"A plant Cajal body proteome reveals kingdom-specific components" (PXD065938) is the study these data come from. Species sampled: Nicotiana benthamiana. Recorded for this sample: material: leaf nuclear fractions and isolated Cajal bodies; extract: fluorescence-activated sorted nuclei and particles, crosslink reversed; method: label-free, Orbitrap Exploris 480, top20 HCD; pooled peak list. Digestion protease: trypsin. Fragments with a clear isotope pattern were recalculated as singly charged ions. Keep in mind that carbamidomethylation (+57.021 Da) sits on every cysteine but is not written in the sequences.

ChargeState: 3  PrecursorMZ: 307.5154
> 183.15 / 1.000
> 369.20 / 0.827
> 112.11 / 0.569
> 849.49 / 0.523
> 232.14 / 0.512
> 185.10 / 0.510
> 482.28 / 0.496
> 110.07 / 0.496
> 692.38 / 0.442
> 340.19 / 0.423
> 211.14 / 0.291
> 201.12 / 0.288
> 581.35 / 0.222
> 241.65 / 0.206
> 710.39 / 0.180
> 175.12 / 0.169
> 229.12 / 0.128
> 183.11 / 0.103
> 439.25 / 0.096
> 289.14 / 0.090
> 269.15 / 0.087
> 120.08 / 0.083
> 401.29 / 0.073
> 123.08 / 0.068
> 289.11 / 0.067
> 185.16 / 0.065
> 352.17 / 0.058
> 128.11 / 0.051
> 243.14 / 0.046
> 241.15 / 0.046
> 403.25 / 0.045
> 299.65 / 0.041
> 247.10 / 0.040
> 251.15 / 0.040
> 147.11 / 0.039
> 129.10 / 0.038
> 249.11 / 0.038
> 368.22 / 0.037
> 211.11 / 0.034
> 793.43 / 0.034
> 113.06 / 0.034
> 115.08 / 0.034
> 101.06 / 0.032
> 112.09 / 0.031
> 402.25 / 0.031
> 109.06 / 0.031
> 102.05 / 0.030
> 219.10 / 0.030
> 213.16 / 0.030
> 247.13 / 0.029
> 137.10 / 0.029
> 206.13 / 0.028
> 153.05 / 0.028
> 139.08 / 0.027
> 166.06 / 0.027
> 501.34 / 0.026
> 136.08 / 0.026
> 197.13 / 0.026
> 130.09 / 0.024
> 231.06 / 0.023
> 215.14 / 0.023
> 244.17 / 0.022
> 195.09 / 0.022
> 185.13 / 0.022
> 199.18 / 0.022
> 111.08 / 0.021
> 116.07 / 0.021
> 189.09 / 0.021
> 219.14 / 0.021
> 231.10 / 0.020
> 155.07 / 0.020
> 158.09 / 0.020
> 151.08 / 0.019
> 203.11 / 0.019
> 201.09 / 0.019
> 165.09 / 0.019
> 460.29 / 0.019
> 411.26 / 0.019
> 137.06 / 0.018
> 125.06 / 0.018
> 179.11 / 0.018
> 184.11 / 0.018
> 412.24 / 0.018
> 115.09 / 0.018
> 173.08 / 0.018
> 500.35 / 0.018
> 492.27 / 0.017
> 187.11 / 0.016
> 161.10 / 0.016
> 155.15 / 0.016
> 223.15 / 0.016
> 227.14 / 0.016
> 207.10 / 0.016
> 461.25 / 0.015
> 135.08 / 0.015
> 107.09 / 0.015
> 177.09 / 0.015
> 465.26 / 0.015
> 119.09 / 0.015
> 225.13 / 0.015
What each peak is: 175.12 (y1 +R), 232.14 (y2 +G), 369.20 (y3 +H), 185.10 (y3++), 482.28 (y4 +I), 241.65 (y4++), 581.35 (y5 +V), 710.39 (y6 +E), 412.24 (y7++ +L), 211.14 (b2 +(+26.02)-AL), 340.19 (b3 +E), 439.25 (b4 +V), 158.09 (y1-NH3), 352.17 (y3-NH3), 465.26 (y4-NH3), 692.38 (y6-H2O), 183.15 (a2), 411.26 (a4), 185.16 (VI-CO internal), 195.09 (HG internal), 201.12 (EV-CO internal), 211.11 (EV-H2O internal), 213.16 (VI internal), 215.14 (LE-CO internal), 223.15 (IH-CO internal), 229.12 (EV internal), 243.14 (LE internal), 251.15 (IH internal), 102.05 (immonium E), 110.07 (immonium H), 112.09 (immonium R-NH3)
Putative peptide: (+26.02)-ALEVIHGR, highly likely
Theoretical neutral mass: 919.5240 Da | Matched intensity: 68% | Cleavages seen: 7 of 7 | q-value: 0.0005 | Stretches of unproven order: none